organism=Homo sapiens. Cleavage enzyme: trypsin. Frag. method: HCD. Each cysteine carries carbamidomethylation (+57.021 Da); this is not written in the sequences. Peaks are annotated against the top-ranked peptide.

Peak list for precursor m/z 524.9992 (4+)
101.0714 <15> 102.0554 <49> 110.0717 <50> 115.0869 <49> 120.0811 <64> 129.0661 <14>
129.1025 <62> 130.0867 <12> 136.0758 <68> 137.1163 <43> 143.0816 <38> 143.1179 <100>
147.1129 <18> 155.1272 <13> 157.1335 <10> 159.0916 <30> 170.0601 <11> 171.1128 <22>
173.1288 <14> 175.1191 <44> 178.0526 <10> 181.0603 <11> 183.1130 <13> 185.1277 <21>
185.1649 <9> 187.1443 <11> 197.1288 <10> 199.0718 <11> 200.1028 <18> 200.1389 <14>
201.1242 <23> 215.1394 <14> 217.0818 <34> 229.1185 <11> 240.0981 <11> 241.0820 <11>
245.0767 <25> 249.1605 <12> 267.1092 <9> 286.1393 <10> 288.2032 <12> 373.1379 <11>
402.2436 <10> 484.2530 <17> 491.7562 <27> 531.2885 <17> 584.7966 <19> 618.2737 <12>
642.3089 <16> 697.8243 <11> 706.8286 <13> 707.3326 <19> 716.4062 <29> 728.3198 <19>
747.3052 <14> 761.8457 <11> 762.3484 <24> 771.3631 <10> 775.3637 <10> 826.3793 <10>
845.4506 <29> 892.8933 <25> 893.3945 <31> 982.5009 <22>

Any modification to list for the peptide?
Yes, it is modified: deamidation on N9.

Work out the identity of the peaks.
  175.1191 y1
  288.2032 y2
  402.2436 y3
  531.2885 y4
  716.4062 y6
  845.4506 y7
  982.5009 y8
  491.7562 y8++
  584.7966 y9++
  642.3089 y10++
  706.8286 y11++
  892.8933 y14++
  143.0816 b2
  200.1028 b3
  697.8243 y11-H2O++
  762.3484 y12-NH3++
  826.3793 y13-H2O++
  115.0869 a2
  286.1393 GID internal
  373.1379 DEQ internal
  101.0714 immonium Q
  102.0554 immonium E
  110.0717 immonium H
  159.0916 immonium W
  707.3326 y11++ iso1
  893.3945 y14++ iso1

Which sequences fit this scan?
AAGIDEQEN[+0.9840]WHEGKENIR
Assignment confidence: 98%
Alternative assignments: none close

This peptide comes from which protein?
Cytosol aminopeptidase (LAP3, P28838), residues 105 to 122.

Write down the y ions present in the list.
y1, y2, y3, y4, y6, y7, y8, y9, y10, y11 and y14.